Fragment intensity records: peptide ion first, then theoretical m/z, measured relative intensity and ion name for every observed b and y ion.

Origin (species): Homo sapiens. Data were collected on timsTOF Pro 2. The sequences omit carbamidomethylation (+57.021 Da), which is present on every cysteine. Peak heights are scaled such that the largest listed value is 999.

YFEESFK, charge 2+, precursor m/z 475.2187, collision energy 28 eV
294.181 [189] <y2>; 311.139 [134] <b2>; 381.213 [191] <y3>; 440.182 [90] <b3>; 510.256 [329] <y4>; 639.298 [999] <y5>; 786.367 [280] <y6>

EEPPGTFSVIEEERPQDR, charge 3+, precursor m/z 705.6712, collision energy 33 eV
259.092 [430] <b2>; 515.257 [290] <y4>; 671.358 [118] <y5>; 679.339 [226] <y11^2>; 752.873 [999] <y12^2>; 758.336 [258] <b7>; 831.908 [505] <y14^2>; 880.434 [612] <y15^2>; 928.961 [655] <y16^2>; 929.444 [462] <y7>

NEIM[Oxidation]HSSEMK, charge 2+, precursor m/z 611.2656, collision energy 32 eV
278.153 [999] <y2>; 357.177 [941] <b3>; 407.196 [884] <y3>; 494.228 [288] <y4>; 504.212 [980] <b4>; 581.260 [423] <y5>; 718.319 [768] <y6>; 815.335 [230] <b7>; 865.354 [461] <y7>; 944.378 [500] <b8>;
978.438 [826] <y8>

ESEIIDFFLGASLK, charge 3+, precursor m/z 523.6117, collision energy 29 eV
217.082 [357] <b2>; 346.124 [235] <b3>; 347.229 [244] <y3>; 418.266 [260] <y4>; 459.209 [422] <b4>; 475.287 [779] <y5>; 572.293 [244] <b5>; 588.372 [999] <y6>; 687.320 [106] <b6>; 735.440 [430] <y7>;
834.388 [89] <b7>; 882.508 [374] <y8>; 997.535 [162] <y9>

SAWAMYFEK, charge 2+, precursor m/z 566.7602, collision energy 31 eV
276.155 [461] <y2>; 345.156 [659] <b3>; 416.193 [241] <b4>; 423.224 [417] <y3>; 547.233 [340] <b5>; 586.287 [768] <y4>; 717.328 [999] <y5>; 788.365 [593] <y6>; 974.444 [241] <y7>

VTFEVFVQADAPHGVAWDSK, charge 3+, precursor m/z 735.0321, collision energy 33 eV
234.145 [164] <y2>; 348.192 [195] <b3>; 349.172 [343] <y3>; 477.234 [515] <b4>; 498.749 [601] <y9^2>; 534.267 [414] <y10^2>; 535.251 [195] <y4>; 576.303 [492] <b5>; 591.781 [304] <y11^2>; 606.288 [187] <y5>;
627.299 [546] <y12^2>; 691.328 [320] <y13^2>; 705.357 [78] <y6>; 723.371 [398] <b6>; 740.863 [999] <y14^2>; 762.378 [219] <y7>; 814.397 [445] <y15^2>; 822.440 [211] <b7>; 863.931 [406] <y16^2>; 928.452 [281] <y17^2>;
950.498 [312] <b8>; 996.490 [226] <y9>; 1001.987 [539] <y18^2>; 1182.554 [94] <y11>

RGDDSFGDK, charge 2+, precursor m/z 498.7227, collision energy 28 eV
262.140 [182] <y2>; 319.161 [469] <y3>; 329.157 [666] <b3>; 444.184 [439] <b4>; 466.230 [726] <y4>; 531.216 [954] <b5>; 553.262 [772] <y5>; 668.289 [636] <y6>; 678.284 [454] <b6>; 735.306 [999] <b7>;
840.337 [348] <y8>; 850.333 [166] <b8>

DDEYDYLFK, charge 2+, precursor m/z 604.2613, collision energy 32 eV
231.061 [202] <b2>; 294.181 [429] <y2>; 360.104 [536] <b3>; 407.265 [242] <y3>; 523.167 [35] <b4>; 570.329 [296] <y4>; 638.194 [27] <b5>; 685.356 [498] <y5>; 801.257 [109] <b6>; 848.419 [999] <y6>;
914.341 [29] <b7>; 977.461 [250] <y7>; 1092.488 [32] <y8>